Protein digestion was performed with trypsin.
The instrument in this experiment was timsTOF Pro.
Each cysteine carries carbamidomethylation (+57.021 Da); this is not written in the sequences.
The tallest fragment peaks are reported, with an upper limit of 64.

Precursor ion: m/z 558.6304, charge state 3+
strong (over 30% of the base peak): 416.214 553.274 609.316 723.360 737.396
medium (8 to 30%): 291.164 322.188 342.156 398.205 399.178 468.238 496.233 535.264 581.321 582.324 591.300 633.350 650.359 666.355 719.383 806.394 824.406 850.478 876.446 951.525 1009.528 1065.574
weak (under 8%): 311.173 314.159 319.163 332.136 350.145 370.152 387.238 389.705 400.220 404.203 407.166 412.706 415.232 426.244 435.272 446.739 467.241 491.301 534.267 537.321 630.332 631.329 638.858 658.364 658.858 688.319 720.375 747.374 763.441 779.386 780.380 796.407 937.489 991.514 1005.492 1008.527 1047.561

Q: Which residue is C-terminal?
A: K = lysine.

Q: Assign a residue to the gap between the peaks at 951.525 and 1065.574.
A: The residue matching the gap of 114.049 is asparagine (N), residue mass 114.043.

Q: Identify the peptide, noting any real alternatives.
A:
  GHFGPINTIAIHPDGK: 0.99

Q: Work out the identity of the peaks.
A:
ion	m/z
y3 +DGK	319.163
y4 +P	416.214
y5 +H	553.274
y6 +I	666.355
y7 +A	737.396
y8 +I	850.478
y9 +T	951.525
y10 +N	1065.574
b3 +GHF	342.156
b4 +G	399.178
b5 +P	496.233
b6 +I	609.316
b7 +N	723.360
b8 +T	824.406
b8++	412.706
b9 +I	937.489
b10 +A	1008.527
y4-H2O	398.205
y5-H2O	535.264
y7-H2O	719.383
y7-NH3	720.375
y10-H2O	1047.561
y11-NH3++	581.321
b6-H2O	591.300
b8-H2O	806.394
a3	314.159
a5	468.238
a8	796.407
internal AIH	322.188
internal HPD	350.145
internal NTIA	400.220
internal HPDG	407.166
internal FGPI	415.232
internal IAIH	435.272

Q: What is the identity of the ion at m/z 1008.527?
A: m/z 1008.527 is b10: the first 10 residues (GHFGPINTIA), charge 1+.